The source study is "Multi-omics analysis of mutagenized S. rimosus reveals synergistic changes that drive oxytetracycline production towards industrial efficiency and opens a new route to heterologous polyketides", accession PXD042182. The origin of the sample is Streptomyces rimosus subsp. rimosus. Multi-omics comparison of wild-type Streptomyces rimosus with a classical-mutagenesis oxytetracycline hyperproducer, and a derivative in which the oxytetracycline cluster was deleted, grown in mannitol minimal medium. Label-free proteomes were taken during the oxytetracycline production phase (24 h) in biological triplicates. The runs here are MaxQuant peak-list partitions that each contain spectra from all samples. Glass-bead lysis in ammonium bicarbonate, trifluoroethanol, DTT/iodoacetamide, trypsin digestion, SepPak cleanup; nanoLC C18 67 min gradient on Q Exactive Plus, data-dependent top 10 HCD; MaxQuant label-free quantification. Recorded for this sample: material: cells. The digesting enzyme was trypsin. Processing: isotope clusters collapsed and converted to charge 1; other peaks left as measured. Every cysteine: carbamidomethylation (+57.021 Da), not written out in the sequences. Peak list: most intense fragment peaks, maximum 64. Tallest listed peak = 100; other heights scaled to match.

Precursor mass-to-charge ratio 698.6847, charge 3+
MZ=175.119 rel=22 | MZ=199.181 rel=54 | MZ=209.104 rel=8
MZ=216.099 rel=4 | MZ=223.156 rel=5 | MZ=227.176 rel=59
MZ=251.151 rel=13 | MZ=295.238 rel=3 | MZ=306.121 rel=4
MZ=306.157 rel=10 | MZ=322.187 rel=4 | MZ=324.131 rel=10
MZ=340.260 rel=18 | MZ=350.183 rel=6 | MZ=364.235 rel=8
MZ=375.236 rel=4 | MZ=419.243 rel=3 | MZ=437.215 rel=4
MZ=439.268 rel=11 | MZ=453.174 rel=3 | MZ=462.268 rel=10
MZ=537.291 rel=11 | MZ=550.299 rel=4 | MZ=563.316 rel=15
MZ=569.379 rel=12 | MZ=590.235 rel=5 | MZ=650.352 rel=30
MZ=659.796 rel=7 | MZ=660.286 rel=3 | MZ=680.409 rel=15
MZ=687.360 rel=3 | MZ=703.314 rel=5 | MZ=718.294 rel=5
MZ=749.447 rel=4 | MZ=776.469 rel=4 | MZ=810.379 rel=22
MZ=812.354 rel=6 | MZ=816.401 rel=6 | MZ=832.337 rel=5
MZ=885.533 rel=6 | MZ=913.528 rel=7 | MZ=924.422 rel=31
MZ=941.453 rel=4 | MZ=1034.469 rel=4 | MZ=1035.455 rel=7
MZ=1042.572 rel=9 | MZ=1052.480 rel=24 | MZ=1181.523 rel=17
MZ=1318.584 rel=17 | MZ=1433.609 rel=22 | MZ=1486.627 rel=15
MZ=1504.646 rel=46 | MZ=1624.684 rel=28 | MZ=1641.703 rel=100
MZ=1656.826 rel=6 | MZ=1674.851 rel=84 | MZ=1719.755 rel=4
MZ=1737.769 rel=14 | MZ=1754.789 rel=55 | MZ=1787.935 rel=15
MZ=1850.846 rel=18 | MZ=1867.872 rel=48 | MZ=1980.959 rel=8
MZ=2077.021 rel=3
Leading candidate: LLILHADHEQNCSTSTVR (99%)
Formula: C87H144N28O30S
Calculated monoisotopic mass: 2093.0324 Da
Matched intensity: 77%
Bonds covered: 16 of 17
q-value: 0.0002
Organism: Streptomyces rimosus
Precursor neutral mass: 2093.032 Da
Residues the ladder does not order: T16-V17
Assigned peaks:
MZ=175.119 rel=22 ann=y(1) | MZ=199.181 rel=54 ann=a(2) | MZ=209.104 rel=8 ann=int. HA
MZ=216.099 rel=4 ann=? | MZ=223.156 rel=5 ann=int. LH-28 | MZ=227.176 rel=59 ann=b(2)
MZ=251.151 rel=13 ann=int. LH | MZ=295.238 rel=3 ann=? | MZ=306.121 rel=4 ann=?
MZ=306.157 rel=10 ann=? | MZ=322.187 rel=4 ann=int. LHA | MZ=324.131 rel=10 ann=int. HAD
MZ=340.260 rel=18 ann=b(3) | MZ=350.183 rel=6 ann=? | MZ=364.235 rel=8 ann=int. ILH
MZ=375.236 rel=4 ann=y(3) | MZ=419.243 rel=3 ann=? | MZ=437.215 rel=4 ann=int. LHAD
MZ=439.268 rel=11 ann=? | MZ=453.174 rel=3 ann=int. ADHE | MZ=462.268 rel=10 ann=y(4)
MZ=537.291 rel=11 ann=? | MZ=550.299 rel=4 ann=? | MZ=563.316 rel=15 ann=y(5)
MZ=569.379 rel=12 ann=? | MZ=590.235 rel=5 ann=? | MZ=650.352 rel=30 ann=y(6)
MZ=659.796 rel=7 ann=y(11)^2+ | MZ=660.286 rel=3 ann=? | MZ=680.409 rel=15 ann=?
MZ=687.360 rel=3 ann=? | MZ=703.314 rel=5 ann=? | MZ=718.294 rel=5 ann=?
MZ=749.447 rel=4 ann=? | MZ=776.469 rel=4 ann=b(7) | MZ=810.379 rel=22 ann=y(7)
MZ=812.354 rel=6 ann=y(14)-18^2+ | MZ=816.401 rel=6 ann=? | MZ=832.337 rel=5 ann=?
MZ=885.533 rel=6 ann=a(8) | MZ=913.528 rel=7 ann=b(8) | MZ=924.422 rel=31 ann=y(8)
MZ=941.453 rel=4 ann=? | MZ=1034.469 rel=4 ann=y(9)-18 | MZ=1035.455 rel=7 ann=y(9)-17
MZ=1042.572 rel=9 ann=b(9) | MZ=1052.480 rel=24 ann=y(9) | MZ=1181.523 rel=17 ann=y(10)
MZ=1318.584 rel=17 ann=y(11) | MZ=1433.609 rel=22 ann=y(12) | MZ=1486.627 rel=15 ann=y(13)-18
MZ=1504.646 rel=46 ann=y(13) | MZ=1624.684 rel=28 ann=y(14)-17 | MZ=1641.703 rel=100 ann=y(14)
MZ=1656.826 rel=6 ann=? | MZ=1674.851 rel=84 ann=? | MZ=1719.755 rel=4 ann=?
MZ=1737.769 rel=14 ann=y(15)-17 | MZ=1754.789 rel=55 ann=y(15) | MZ=1787.935 rel=15 ann=?
MZ=1850.846 rel=18 ann=y(16)-17 | MZ=1867.872 rel=48 ann=y(16) | MZ=1980.959 rel=8 ann=y(17)
MZ=2077.021 rel=3 ann=?